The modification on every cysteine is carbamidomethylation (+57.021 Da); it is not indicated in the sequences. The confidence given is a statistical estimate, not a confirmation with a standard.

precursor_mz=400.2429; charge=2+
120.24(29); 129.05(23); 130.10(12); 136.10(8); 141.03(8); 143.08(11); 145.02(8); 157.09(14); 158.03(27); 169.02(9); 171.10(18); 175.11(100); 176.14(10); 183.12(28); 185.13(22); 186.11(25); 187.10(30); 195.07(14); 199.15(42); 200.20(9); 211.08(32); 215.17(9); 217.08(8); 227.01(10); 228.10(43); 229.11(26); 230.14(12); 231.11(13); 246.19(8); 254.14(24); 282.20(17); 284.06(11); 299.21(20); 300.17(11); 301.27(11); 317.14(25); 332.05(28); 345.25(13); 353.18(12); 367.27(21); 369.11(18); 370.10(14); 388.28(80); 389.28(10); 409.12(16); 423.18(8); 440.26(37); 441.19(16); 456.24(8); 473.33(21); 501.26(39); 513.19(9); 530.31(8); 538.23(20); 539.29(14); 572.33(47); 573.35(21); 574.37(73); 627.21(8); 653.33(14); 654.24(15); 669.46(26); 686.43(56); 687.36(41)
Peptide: INALAAAR
Reliability: almost certain, 99%
Formula: C34H62N12O10
Mass error: +0.1 ppm
Intensity explained: 38%
Bond coverage: 7 of 7
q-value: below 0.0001
Neutral mass: 798.471 Da
Stretches of unproven order: none
Matched peaks: 175.11 (y1), 388.28 (y4), 686.43 (y7), 572.33 (y6), 228.10 (b2), 501.26 (y5), 211.08 (b2-NH3), 158.03 (y1-NH3), 317.14 (y3), 573.35 (y6 iso1), 299.21 (b3 or y3-H2O), 282.20 (b3-NH3), 157.09 (y1-H2O), 389.28 (y4 iso1), 246.19 (y2)

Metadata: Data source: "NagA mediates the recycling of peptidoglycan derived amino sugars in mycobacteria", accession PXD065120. This sample is of Mycolicibacterium smegmatis origin. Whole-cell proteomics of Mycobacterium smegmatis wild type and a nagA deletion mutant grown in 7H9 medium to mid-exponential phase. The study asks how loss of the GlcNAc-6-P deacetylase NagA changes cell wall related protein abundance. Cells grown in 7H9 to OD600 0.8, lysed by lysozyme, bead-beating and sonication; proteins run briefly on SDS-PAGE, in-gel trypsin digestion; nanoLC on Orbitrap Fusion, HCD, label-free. Proteolysis was carried out with trypsin. What were the spectra measured on? Orbitrap Fusion. Expect fragment mass errors of up to 0.5 m/z.